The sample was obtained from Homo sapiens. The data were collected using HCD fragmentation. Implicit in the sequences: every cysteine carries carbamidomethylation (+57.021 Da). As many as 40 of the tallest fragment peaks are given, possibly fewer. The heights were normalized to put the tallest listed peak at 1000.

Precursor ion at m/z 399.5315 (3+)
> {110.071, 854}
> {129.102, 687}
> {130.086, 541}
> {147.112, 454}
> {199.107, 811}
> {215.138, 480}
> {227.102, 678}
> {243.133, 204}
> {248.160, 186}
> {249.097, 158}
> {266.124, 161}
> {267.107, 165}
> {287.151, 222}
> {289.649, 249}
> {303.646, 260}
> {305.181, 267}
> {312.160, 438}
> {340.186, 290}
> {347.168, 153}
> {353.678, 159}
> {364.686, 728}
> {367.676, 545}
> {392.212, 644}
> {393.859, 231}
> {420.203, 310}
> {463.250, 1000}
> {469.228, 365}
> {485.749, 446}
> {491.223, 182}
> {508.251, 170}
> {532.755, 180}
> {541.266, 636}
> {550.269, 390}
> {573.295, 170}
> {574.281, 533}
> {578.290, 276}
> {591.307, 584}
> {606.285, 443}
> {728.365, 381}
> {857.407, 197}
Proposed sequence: PELEHQASGTK
How sure: 0.90
Mods: none | Molecular formula: C50H81N15O19 | Intensity explained: 91% | Backbone bonds with an ion: 10 of 10 | Observed mass: 1195.573 Da
Fragment matches: imm. H at 110.071, y1-H2O at 129.102, y1-NH3 at 130.086, y1 at 147.112, a2 at 199.107, int EL-CO at 215.138, b2 at 227.102, int EL at 243.133, y2 at 248.160, int EH-H2O at 249.097, int HQ at 266.124, int EH at 267.107, y6-H2O++ at 287.151, b5++ at 303.646, y3 at 305.181, b3 at 340.186, y7++ at 364.686, b6++ at 367.676, y4 at 392.212, p-NH3+++ at 393.859, y8-H2O++ at 420.203, y5 at 463.250, b4 at 469.228, y9++ at 485.749, int LEHQ at 508.251, y10-H2O++ at 541.266, y10++ at 550.269, y6-H2O at 573.295, y6-NH3 at 574.281, a5 at 578.290, y6 at 591.307, b5 at 606.285, y7 at 728.365, y8 at 857.407